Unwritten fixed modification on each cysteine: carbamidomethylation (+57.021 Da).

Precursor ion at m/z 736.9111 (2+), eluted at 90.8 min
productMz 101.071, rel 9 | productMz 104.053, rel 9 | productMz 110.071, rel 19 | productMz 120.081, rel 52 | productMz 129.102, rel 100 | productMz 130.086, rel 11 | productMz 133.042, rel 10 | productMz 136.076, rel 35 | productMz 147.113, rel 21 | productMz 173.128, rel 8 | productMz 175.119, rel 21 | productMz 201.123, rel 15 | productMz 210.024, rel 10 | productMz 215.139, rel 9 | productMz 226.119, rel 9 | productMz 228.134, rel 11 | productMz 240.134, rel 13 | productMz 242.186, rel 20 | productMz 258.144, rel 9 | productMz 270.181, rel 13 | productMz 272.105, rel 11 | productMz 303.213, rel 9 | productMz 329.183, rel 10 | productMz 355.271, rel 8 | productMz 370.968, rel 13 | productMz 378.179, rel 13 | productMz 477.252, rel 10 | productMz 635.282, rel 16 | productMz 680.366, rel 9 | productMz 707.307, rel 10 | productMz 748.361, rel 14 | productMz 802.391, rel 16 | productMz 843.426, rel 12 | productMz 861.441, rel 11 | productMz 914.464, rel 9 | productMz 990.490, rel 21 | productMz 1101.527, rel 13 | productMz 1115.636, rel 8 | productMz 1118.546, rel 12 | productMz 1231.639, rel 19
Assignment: LKLQELLEQCAK (0.99)
Chemical formula: C64H113N17O20S | Error: +0.5 ppm | Matched intensity: 50% | Backbone bonds with an ion: 9 of 11 | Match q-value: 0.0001 | Observed mass: 1471.808 Da
Assigned peaks: immonium Q = 101.07; y1-H2O = 129.10; y1-NH3 = 130.09; immonium C(cam) = 133.04; y1 = 147.11; y2-NH3 = 201.12; b2 = 242.19; b3 = 355.27; y3 = 378.18; y5 = 635.28; y11 2+ = 680.37; y6 = 748.36; y7 = 861.44; y8 = 990.49; y9-NH3 = 1101.53; y9 = 1118.55; y10 = 1231.64

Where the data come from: Species of origin: Dreissena rostriformis bugensis. Proteins were digested with trypsin. Note that the instrument was Q Exactive HF-X.